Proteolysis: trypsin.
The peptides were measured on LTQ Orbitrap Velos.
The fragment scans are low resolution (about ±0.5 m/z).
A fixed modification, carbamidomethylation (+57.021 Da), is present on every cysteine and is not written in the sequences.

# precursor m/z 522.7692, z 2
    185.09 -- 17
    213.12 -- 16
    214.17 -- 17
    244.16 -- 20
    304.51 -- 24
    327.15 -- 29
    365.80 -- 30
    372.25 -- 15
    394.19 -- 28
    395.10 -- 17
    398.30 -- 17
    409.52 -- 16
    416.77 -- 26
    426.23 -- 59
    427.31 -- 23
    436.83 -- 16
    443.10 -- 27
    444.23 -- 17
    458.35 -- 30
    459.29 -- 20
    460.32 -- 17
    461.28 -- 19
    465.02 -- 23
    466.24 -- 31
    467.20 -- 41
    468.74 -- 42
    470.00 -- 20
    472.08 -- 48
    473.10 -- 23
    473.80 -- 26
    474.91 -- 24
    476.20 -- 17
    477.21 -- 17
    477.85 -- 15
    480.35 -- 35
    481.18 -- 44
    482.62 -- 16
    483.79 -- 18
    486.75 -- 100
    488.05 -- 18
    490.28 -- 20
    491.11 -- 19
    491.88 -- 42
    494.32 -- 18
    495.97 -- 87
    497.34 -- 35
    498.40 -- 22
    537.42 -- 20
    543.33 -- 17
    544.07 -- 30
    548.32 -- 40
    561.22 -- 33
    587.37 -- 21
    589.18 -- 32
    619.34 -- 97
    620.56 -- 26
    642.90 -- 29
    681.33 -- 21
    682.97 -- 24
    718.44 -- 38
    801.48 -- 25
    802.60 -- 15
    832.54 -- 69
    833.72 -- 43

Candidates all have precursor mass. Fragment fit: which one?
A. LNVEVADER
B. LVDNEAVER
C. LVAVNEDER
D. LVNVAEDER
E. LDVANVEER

Select D (LVNVAEDER). Counting the matched b and y ions gives 7 for A, 6 for B, 7 for C, 11 for D and 2 for E.

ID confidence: high
Assigned peaks:
548.32: y4+
619.34: y5+
718.44: y6+
832.54: y7+
416.77: y7++
466.24: y8++
213.12: b2+
327.15: b3+
426.23: b4+
497.34: b5+
427.31: b4+ iso1
833.72: y7+ iso1